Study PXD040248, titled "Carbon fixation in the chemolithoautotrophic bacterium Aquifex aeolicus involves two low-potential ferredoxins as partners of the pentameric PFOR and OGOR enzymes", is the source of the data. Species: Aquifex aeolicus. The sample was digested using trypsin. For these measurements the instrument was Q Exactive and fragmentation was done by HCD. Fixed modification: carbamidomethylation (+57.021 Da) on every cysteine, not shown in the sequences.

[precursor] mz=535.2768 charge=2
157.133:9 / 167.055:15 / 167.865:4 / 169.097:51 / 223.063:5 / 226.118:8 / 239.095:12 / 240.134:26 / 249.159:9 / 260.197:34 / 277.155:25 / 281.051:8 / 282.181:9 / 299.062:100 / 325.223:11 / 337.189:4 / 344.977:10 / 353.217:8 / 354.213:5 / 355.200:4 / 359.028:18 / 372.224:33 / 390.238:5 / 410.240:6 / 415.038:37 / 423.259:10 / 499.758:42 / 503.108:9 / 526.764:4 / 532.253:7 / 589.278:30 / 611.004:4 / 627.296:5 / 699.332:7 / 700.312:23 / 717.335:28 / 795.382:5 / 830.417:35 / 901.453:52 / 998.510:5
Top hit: APALQGCPQK
Confidence in the match: very strong, 99%
Next best: nothing close
Modifications: only the fixed ones
Cleavages seen: 8 of 9
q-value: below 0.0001
Protein match: Small ribosomal subunit protein uS12 (rpsL1, O70089)
Observed mass: 1068.539 Da
Residues whose order the peaks leave open: Q9-K10
Matched peaks:
901.453  y8
169.097  b2
499.758  y9^2+
830.417  y7
372.224  y3
589.278  y5
717.335  y6
240.134  b3
700.312  y6-17
325.223  a4
282.181  internal PAL
353.217  b4
226.118  internal PQ
532.253  y4
410.240  internal PALQ
627.296  internal PALQGC
998.510  y9
795.382  b8
354.213  y3-18
526.764  parent-17^2+
355.200  y3-17